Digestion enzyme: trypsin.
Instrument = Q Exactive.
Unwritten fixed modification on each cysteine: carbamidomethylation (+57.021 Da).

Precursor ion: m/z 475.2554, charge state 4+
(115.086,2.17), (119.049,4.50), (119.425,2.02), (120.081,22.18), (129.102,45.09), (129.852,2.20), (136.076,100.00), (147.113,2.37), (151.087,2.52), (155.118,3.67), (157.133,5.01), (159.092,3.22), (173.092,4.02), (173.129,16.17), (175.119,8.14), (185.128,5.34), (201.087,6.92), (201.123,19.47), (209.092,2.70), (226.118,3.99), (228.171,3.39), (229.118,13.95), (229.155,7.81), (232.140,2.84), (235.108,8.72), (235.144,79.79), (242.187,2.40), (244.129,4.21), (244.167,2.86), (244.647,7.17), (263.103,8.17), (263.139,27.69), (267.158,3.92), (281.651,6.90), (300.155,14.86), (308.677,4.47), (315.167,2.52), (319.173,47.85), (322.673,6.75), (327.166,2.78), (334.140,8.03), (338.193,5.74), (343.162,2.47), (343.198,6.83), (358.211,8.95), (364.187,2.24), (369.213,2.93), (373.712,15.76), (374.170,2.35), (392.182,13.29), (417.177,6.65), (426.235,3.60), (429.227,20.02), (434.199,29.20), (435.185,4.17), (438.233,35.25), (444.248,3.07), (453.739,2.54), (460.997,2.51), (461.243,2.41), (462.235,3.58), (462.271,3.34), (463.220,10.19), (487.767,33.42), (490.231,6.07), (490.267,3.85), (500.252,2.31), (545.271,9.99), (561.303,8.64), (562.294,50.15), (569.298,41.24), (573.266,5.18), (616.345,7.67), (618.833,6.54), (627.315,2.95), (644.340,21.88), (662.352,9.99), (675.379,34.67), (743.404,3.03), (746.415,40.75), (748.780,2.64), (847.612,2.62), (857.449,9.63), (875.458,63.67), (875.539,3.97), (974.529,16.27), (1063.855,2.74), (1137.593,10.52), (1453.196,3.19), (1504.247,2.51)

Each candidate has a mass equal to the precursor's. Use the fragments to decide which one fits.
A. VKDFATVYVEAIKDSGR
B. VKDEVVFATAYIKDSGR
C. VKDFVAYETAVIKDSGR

A
The matched b and y ions number 22 for A, 10 for B and 11 for C.

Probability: 0.99
Peaks accounted for:
175.119: y1
232.140: y2
319.173: y3
434.199: y4
562.294: y5
281.651: y5^2
675.379: y6
338.193: y6^2
746.415: y7
373.712: y7^2
875.458: y8
438.233: y8^2
974.529: y9
487.767: y9^2
1137.593: y10
569.298: y10^2
618.833: y11^2
228.171: b2
343.198: b3
490.267: b4
561.303: b5
662.352: b6
151.087: y3-H2O^2
417.177: y4-NH3
209.092: y4-NH3^2
545.271: y5-NH3
857.449: y8-H2O
429.227: y8-H2O^2
644.340: b6-H2O
322.673: b6-H2O^2
743.404: b7-H2O
453.739: b8-H2O^2
462.271: a4
157.133: int. AI-CO
173.092: int. AT
173.129: int. TV-CO
185.128: int. AI
201.087: int. EA
201.123: int. TV
229.118: int. VE
235.108: int. DF-CO
235.144: int. VY-CO
242.187: int. IK
244.129: int. KD
263.103: int. DF
263.139: int. VY
300.155: int. VEA
334.140: int. DFA
364.187: int. TVY
374.170: int. YVE-H2O
392.182: int. YVE
435.185: int. DFAT
444.248: int. IKDS
462.235: int. KDFA
463.220: int. YVEA
120.081: imm F
136.076: imm Y